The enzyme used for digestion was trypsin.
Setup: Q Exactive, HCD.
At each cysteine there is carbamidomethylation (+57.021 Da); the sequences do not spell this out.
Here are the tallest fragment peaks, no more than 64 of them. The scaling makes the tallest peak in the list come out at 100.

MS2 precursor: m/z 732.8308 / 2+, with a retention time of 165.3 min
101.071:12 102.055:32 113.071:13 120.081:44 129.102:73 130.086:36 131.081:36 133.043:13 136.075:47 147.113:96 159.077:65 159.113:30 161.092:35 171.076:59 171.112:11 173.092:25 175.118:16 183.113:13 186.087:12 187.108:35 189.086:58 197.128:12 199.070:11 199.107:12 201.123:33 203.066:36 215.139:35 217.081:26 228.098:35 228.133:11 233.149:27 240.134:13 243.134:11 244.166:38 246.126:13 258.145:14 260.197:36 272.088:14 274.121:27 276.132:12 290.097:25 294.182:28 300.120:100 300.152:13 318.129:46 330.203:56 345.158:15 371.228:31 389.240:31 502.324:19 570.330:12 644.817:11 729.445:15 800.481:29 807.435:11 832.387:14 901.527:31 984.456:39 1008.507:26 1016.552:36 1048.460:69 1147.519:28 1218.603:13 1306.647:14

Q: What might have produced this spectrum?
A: TSEVSEM(ox)DYLFK, probability 99%

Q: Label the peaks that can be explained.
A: 102.06 is imm. E, 120.08 is imm. F, 129.10 is y1-H2O, 130.09 is y1-NH3, 136.08 is imm. Y, 147.11 is y1, 161.09 is a2, 171.08 is b2-H2O, 189.09 is b2, 294.18 is y2, 300.12 is b3-H2O, 318.13 is b3, 570.33 is y4, 832.39 is y6, 1048.46 is y8, 1147.52 is y9
Looks chimeric with: ASSDSDTANLIELK, charge 2, m/z 732.36; its peaks: 159.08 is b2, 260.20 is y2, 389.24 is y3, 502.32 is y4, 729.45 is y6, 800.48 is y7, 901.53 is y8